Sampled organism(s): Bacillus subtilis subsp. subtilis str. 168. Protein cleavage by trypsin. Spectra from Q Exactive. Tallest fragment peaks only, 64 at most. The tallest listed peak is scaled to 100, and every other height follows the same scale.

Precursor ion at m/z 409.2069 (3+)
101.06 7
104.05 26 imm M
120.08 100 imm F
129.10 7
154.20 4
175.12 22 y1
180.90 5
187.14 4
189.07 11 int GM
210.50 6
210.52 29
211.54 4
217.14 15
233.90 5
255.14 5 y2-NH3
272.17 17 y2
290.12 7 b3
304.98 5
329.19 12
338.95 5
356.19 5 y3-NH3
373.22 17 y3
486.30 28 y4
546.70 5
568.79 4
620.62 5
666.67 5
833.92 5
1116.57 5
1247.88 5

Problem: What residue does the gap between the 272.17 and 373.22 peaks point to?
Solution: They sit 101.05 apart, and that matches threonine (T) (residue mass 101.05).

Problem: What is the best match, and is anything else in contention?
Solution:
- TGMAMTFITPR (99%)

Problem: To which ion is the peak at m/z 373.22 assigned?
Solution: The ion at m/z 373.22 is y3, corresponding to the last 3 residues (TPR), charge 1+.

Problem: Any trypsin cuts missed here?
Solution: None.